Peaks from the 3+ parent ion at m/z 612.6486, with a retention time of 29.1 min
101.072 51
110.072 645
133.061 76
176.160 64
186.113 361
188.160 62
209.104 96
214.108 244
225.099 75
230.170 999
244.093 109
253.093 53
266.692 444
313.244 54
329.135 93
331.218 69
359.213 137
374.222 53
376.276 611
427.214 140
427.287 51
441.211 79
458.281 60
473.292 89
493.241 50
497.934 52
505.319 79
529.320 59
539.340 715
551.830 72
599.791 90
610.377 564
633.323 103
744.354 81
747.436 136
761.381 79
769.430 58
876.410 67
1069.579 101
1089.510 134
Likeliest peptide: (+229.16)-LDQC(+57.02)K(+100.02)DHAYK(+229.16)
Chance of being right: 0.90
Modified residues: a TMT 6/10/11-plex tag on the N-terminus, carbamidomethylation on C4, succinylation on K5 and a TMT 6/10/11-plex tag on K10 | Theoretical neutral mass: 1834.9289 Da | Mass error: -2.7 ppm | Bonds covered: 5 of 9 | Protein match: Nebulin (Neb, A0A571BF58) | Observed mass: 1834.924 Da
Peak labels:
- imm. Q, 101.072
- imm. H, 110.072
- internal HA, 209.104
- internal DH-CO, 225.099
- cleaved tag, 230.170
- internal DQ, 244.093
- internal DH, 253.093
- y4^2+, 374.222
- y1, 376.276
- b2, 458.281
- y2, 539.340
- y3, 610.377
- y4, 747.436
- b6, 1089.510

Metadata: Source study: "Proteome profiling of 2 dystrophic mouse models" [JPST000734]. The origin of the sample is Mus musculus. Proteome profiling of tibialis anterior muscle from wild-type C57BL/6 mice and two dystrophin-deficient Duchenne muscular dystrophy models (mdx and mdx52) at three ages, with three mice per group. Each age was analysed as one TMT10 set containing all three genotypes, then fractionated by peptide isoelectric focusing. Recorded for this sample: strain: C57BL/6 background; material: tibialis anterior muscle; health: mixed: healthy and Duchenne muscular dystrophy models; multiplexed genotypes: wild type, mdx, mdx52 (3 mice each); fraction: IEF fraction 49. The peptides result from digestion with trypsin. MS instrument: Q Exactive | fragmentation: HCD.